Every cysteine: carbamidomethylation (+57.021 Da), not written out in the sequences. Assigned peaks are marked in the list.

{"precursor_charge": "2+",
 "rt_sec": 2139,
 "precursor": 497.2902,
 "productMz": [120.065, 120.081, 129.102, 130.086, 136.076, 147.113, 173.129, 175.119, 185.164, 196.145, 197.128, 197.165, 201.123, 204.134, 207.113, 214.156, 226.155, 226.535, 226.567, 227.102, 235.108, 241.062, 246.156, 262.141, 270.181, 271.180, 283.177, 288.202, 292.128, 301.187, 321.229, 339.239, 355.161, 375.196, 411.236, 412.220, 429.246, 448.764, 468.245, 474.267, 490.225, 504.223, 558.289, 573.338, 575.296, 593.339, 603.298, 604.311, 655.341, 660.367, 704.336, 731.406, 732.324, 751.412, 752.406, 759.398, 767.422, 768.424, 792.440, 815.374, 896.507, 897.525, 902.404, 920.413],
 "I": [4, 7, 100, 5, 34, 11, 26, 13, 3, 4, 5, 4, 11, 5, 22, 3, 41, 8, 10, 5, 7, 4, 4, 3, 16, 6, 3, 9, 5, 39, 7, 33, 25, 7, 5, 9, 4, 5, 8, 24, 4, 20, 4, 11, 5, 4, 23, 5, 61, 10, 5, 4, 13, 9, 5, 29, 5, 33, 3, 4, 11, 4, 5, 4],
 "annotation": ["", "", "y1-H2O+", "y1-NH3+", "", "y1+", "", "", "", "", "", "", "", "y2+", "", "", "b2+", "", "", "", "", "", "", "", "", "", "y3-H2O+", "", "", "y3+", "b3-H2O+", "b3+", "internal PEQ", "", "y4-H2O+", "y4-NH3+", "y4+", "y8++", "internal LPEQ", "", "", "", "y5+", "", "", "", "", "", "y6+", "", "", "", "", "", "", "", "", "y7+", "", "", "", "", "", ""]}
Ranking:
#1 PKLPEQPGK, probability 0.99
PTMs: none | Bonds covered: 8 of 8 | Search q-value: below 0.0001 | From protein: Hydroxylamine reductase (hcp, H9UDV4) | Location: 243-251 | Taxon: Fervidobacterium pennivorans | Observed mass: 992.566 Da | Termini: one end was not made by the enzyme

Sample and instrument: Source species: Fervidobacterium pennivorans DSM 9078. Protease for the digest: trypsin. Mass spectrometer: Orbitrap Exploris 480.